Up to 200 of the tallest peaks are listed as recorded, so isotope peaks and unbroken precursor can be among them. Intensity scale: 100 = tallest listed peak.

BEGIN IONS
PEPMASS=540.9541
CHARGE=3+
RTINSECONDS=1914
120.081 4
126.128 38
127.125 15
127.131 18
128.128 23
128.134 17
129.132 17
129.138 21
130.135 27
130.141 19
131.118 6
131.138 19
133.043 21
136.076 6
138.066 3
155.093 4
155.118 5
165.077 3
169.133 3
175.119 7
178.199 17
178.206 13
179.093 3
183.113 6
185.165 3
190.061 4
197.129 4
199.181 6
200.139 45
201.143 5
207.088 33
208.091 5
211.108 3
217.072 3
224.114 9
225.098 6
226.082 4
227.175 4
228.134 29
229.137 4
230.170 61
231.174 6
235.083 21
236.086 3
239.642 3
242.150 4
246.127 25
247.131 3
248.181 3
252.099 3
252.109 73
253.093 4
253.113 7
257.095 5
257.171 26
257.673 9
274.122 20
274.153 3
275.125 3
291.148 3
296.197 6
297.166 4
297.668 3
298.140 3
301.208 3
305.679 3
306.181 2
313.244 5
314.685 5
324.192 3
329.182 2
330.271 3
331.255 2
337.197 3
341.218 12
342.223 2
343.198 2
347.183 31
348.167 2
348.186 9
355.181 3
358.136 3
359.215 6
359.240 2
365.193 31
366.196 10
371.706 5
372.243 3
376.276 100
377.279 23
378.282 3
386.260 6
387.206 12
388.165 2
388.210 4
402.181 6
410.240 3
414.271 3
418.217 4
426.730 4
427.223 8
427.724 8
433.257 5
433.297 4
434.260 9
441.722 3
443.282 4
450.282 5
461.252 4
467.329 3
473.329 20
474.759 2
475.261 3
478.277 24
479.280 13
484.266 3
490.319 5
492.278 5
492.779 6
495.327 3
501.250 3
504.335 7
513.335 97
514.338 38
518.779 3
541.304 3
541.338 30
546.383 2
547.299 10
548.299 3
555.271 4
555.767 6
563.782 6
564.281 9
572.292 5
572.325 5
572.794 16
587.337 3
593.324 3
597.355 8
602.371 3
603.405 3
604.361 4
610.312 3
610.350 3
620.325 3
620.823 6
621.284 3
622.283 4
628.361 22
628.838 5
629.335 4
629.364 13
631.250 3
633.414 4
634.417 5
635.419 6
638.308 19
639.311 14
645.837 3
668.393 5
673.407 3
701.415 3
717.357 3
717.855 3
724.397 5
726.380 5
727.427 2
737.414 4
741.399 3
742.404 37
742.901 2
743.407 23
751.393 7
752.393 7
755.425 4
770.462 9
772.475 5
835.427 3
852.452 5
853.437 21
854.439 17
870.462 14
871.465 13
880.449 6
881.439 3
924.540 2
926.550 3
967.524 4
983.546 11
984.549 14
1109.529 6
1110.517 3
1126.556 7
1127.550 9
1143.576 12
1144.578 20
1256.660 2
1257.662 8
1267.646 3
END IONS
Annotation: -
Proposed sequence: none found
Precursor neutral mass: 1619.840 Da

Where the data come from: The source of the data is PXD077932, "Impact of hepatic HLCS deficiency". This one is from Mus musculus. Enzyme: trypsin. Fragmentation: HCD; instrument: Orbitrap Fusion Lumos.